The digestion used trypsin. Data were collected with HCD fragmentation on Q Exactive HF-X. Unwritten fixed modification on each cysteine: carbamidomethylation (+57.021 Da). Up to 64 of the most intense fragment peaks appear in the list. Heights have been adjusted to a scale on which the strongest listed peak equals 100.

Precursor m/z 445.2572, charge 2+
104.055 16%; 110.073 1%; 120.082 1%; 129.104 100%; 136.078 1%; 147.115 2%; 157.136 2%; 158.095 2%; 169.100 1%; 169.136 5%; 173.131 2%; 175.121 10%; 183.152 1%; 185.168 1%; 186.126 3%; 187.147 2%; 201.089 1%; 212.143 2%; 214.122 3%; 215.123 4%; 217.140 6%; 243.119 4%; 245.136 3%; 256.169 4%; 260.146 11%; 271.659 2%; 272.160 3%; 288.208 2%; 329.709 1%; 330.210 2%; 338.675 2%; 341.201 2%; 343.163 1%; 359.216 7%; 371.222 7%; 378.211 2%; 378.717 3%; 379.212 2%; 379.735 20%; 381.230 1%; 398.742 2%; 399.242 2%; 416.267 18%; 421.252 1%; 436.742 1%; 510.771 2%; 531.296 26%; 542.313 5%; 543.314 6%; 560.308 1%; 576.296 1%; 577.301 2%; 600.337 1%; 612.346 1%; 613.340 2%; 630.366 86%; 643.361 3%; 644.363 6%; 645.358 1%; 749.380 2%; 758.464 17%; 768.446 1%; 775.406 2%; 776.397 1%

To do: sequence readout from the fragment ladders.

With a charge of 2+, the precursor at m/z 445.2572 amounts to 888.500 Da as a neutral molecule.

y series from the C-terminal end, starting value H2O + H+ (19.018):
y1 175.121: +156.103 = R
y2 288.208: +113.087 = L/I
y3 416.267: +128.059 = Q
y4 531.296: +115.029 = D
y5 630.366: +99.070 = V
y6 758.464: +128.098 = K
From the end of the y ladder to the whole peptide (MH+): 131.04 = M

b fragments, read from the N-terminus, starting with one proton (1.007):
b2 260.146: +259.139 = tentatively K + M, order unknown
b3 359.216: +99.070 = V

It matches MKVDQLR, which is 888.485 Da by calculation. Caveat: nothing in these steps tells L from I.

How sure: 0.99
Fragment matches: {"Imm-M": 104.055, "y1-17": 158.095, "y1": 175.121, "b2-17": 243.119, "b2": 260.146, "y2": 288.208, "internal-VDQ": 343.163, "b3": 359.216, "y6-17(2+)": 371.222, "y6(2+)": 379.735, "y3-17": 399.242, "y3": 416.267, "precursor-17(2+)": 436.742, "y4": 531.296, "y5-17": 613.340, "y5": 630.366, "y6": 758.464}